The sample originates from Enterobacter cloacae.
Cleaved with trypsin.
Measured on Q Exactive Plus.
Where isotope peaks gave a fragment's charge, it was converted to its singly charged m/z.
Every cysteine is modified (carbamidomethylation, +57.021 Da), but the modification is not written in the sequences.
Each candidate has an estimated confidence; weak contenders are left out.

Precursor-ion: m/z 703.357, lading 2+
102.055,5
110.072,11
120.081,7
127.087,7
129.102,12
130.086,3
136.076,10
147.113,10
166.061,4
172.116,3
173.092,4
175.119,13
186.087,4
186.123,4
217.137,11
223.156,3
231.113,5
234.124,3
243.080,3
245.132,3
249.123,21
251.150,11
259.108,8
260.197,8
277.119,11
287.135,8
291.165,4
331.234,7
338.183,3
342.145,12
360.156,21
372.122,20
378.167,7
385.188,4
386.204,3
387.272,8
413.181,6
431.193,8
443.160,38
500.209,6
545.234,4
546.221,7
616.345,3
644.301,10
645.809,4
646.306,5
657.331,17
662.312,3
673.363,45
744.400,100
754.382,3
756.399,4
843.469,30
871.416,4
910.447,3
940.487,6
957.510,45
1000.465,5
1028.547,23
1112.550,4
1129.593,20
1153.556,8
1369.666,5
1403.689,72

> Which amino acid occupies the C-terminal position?
The residue is arginine (R).

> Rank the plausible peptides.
{"EFTANVAGNDLVR": "almost certain, 99%"}

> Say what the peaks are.
102.055 = a1 | 120.081 = immonium F | 173.092 = internal TA | 175.119 = y1 | 186.087 = internal AN | 249.123 = a2 | 259.108 = b2-H2O | 277.119 = b2 | 287.135 = internal TAN | 360.156 = b3-H2O | 378.167 = b3 | 386.204 = internal TANV | 387.272 = y3 | 431.193 = b4-H2O | 545.234 = b5-H2O | 546.221 = b5-NH3 | 616.345 = y5 | 644.301 = b6-H2O | 662.312 = b6 | 673.363 = y6 | 744.400 = y7 | 843.469 = y8 | 940.487 = y9-NH3 | 957.510 = y9 | 1028.547 = y10 | 1129.593 = y11

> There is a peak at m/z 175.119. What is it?
m/z 175.119 is due to y1, that is, the last residue (R), charge 1+.